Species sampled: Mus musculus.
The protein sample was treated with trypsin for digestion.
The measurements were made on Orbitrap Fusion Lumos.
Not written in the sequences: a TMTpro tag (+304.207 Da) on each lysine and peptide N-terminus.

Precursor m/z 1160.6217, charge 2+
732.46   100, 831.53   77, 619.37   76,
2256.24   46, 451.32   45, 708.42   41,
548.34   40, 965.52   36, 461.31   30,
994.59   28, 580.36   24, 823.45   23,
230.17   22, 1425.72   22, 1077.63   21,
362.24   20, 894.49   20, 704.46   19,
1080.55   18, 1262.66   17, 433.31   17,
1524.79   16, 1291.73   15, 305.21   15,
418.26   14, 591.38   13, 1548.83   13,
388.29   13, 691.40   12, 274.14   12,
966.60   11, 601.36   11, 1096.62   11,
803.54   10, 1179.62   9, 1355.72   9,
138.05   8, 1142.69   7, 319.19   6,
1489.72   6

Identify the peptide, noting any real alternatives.
GVSAIVYM(+15.99)VDAADQEK, 0.99

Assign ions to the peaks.
305.21 [cleaved tag], 362.24 [b1], 433.31 [a2], 451.32 [y1], 461.31 [b2], 548.34 [b3], 580.36 [y2], 591.38 [a4], 601.36 [b4-H2O], 619.37 [b4], 691.40 [y3-NH3], 704.46 [a5], 708.42 [y3], 732.46 [b5], 803.54 [a6], 823.45 [y4], 831.53 [b6], 894.49 [y5], 965.52 [y6], 966.60 [a7], 994.59 [b7], 1077.63 [b8-CH4SO], 1080.55 [y7], 1179.62 [y8], 1262.66 [y9-CH4SO], 1291.73 [b10-CH4SO], 1355.72 [b10], 1425.72 [y10-CH4SO], 1489.72 [y10], 1524.79 [y11-CH4SO], 1548.83 [b13-CH4SO]

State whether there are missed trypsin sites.
Missed sites: 0.

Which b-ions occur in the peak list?
b1, b2, b3, b4, b5, b6, b7 and b10.

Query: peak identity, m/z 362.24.
m/z 362.24: b1, the first residue (G), charge 1+.

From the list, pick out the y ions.
y1, y2, y3, y4, y5, y6, y7, y8 and y10.